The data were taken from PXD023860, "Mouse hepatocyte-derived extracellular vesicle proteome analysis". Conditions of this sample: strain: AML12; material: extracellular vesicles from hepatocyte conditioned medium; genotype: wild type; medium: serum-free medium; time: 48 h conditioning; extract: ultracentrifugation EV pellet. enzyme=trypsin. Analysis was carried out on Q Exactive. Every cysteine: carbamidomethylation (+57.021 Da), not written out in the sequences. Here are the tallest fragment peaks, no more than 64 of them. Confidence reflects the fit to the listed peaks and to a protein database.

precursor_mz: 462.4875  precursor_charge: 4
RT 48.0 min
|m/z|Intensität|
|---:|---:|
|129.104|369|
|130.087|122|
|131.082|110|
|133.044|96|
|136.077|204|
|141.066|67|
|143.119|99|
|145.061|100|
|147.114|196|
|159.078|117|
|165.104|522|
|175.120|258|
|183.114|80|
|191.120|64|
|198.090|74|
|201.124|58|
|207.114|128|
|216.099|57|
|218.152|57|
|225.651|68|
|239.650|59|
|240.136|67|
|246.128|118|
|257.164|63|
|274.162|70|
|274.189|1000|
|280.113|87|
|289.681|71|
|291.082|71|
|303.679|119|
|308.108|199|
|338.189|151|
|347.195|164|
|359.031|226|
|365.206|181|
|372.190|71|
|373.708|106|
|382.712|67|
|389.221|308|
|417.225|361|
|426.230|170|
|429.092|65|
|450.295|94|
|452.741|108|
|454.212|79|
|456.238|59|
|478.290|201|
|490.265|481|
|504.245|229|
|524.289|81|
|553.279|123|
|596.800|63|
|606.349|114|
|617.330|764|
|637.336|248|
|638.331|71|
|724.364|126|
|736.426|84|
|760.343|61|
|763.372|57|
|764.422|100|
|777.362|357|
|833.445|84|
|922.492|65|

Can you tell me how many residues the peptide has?
Peptide length = 18 residues.

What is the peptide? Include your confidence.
{"RHALQSASAGSGSFTDVR": "high, 99%"}

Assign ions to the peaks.
131.082 -> internal SA-CO, 141.066 -> internal SA-H2O, 145.061 -> internal GS, 159.078 -> internal SA, 175.120 -> y1, 198.090 -> internal QS-H2O, 216.099 -> internal QS, 239.650 -> b4++, 257.164 -> y2-NH3, 274.189 -> y2, 303.679 -> b5++, 338.189 -> b6-H2O++, 347.195 -> b6++, 365.206 -> b3, 372.190 -> y3-NH3, 373.708 -> b7-H2O++, 382.712 -> b7++, 389.221 -> y3, 417.225 -> b8-H2O++, 426.230 -> b8++, 450.295 -> a4, 452.741 -> b9-H2O++, 478.290 -> b4, 490.265 -> y4, 553.279 -> b12-H2O++, 596.800 -> b13-H2O++, 606.349 -> b5, 637.336 -> y5, 724.364 -> y6, 736.426 -> a7, 763.372 -> y7-H2O, 764.422 -> b7, 833.445 -> b8-H2O, 922.492 -> b9